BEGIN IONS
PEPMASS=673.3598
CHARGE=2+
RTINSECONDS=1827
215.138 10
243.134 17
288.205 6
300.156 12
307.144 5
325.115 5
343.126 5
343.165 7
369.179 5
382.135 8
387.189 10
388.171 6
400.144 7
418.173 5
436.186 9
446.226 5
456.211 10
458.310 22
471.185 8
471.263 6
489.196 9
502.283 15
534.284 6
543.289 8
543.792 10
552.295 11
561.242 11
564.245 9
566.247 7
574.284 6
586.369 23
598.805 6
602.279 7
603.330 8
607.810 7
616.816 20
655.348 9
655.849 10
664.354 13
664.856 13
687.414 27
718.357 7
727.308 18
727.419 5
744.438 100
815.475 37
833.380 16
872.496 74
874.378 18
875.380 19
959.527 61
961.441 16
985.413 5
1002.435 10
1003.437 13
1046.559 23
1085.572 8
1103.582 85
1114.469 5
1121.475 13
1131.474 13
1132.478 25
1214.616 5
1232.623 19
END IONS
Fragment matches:
215.14: a2
243.13: b2
288.21: y2
300.16: b3
369.18: b4-H2O
387.19: b4
456.21: b5-H2O
458.31: y4
471.26: y10-H2O++
543.29: y12-H2O++
543.79: y12-H2O++ 13C
552.30: y12++
574.28: a7
586.37: y5
602.28: b7
607.81: y13-H2O++
616.82: y13++
664.35: precursor-H2O++
664.86: precursor-H2O++ 13C
687.41: y6
744.44: y7
815.48: y8
872.50: y9
959.53: y10
1046.56: y11
1085.57: y12-H2O
1103.58: y12
1214.62: y13-H2O
1232.62: y13
Call: IEGSSGAGTQGLLR, 0.99
Formula: C55H96N18O21
Calculated monoisotopic mass: 1344.6997 Da
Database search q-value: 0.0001
Neutral mass: 1344.705 Da
Further peaks fit a co-eluting peptide: NVEQFYQEC(cam)K, charge 2, m/z 672.80; its peaks: y2 307.14, y3 436.19, y4 564.25, y5 727.31, y6 874.38, y7 1002.44, y8 1131.47

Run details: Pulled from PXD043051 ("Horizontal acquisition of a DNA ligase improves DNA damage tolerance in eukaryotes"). The sample is from Adineta vaga. Conditions of this sample: material: whole animal soluble protein extract. The protein sample was treated with trypsin for digestion. The mass spectrometer used for acquisition was timsTOF Pro.